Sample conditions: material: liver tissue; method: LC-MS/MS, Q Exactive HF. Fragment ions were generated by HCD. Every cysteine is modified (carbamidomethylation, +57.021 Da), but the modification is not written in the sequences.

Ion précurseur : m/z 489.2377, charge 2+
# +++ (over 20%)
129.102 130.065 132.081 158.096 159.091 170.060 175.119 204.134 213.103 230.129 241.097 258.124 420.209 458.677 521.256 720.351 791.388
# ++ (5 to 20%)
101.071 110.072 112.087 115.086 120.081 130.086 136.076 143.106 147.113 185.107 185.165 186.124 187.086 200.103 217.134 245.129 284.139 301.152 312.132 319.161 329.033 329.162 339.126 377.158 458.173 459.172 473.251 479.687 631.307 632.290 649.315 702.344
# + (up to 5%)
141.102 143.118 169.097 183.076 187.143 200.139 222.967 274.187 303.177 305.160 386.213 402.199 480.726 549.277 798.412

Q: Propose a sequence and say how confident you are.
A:
* WAAQTTDGK (99%)

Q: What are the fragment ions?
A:
159.091	imm W
720.351	y7
791.388	y8
204.134	y2
129.102	y1-H2O
230.129	a2
521.256	y5
258.124	b2
420.209	y4
319.161	y3
632.290	y6-NH3
147.113	y1
101.071	imm Q
649.315	y6
200.103	int(AQ)
130.086	y1-NH3
186.124	y2-H2O
631.307	y6-H2O
301.152	y3-H2O
329.162	b3
702.344	y7-H2O
402.199	y4-H2O
480.726	prec-NH3^2+

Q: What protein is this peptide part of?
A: Serpin H1 (SERPINH1, P50454), residues 176 to 184.

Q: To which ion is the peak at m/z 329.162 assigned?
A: Peak at m/z 329.162, assigned b3: the first 3 residues (WAA), charge 1+.